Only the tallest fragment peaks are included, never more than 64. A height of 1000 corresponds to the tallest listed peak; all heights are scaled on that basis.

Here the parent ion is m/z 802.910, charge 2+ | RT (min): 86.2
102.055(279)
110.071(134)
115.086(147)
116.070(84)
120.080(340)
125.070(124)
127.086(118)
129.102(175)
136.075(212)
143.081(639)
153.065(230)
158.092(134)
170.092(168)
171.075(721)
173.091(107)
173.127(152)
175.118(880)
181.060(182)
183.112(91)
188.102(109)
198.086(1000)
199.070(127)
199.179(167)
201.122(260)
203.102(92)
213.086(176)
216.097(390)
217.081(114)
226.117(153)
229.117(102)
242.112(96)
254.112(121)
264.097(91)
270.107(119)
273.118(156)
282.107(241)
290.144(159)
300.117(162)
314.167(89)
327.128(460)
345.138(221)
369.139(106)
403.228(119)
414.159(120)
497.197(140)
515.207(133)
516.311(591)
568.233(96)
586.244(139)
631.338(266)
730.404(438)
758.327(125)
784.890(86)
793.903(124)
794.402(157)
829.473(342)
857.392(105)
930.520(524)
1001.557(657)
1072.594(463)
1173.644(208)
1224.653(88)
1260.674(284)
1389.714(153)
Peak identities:
ion	m/z
y1 +R	175.12
y2 +D	290.14
y3 +I	403.23
y4 +L	516.31
y5 +D	631.34
y6 +V	730.40
y7 +V	829.47
y8 +T	930.52
y9 +A	1001.56
y10 +A	1072.59
y11 +T	1173.64
y12 +S	1260.67
y13 +E	1389.71
b2 +[Carbamidomethyl]-GT	216.10
b3 +E	345.14
y1-NH3	158.09
y2-NH3	273.12
b2-H2O	198.09
b3-H2O	327.13
b4-H2O	414.16
b5-H2O	515.21
b6-H2O	586.24
b8-H2O	758.33
b9-H2O	857.39
a2	188.10
precursor-H2O²⁺	793.90
int AA-CO	115.09
int AA	143.08
int TA	173.09
int TV-CO	173.13
int TV-H2O	183.11
int ES-H2O	199.07
int TV	201.12
int ES	217.08
int DL	229.12
int VVD	314.17
E immonium	102.06
precursor-H2O²⁺ iso1	794.40
Potential peptides:
- [Carbamidomethyl]-GTESTAATVVDLIDR - 65%

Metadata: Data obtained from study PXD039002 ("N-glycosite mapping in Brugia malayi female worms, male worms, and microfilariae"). The specimen is from Brugia malayi. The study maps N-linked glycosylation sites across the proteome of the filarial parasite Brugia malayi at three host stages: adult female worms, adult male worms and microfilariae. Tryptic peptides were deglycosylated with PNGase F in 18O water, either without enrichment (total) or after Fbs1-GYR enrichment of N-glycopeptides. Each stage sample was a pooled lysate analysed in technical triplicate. Experimental condition: material: microfilariae; time: microfilariae; treatment: PNGase F deglycosylation in 18O water; extract: total tryptic peptides (no enrichment). The enzyme used for digestion was trypsin. The mass spectrometer used was Q Exactive, with HCD as the fragmentation method.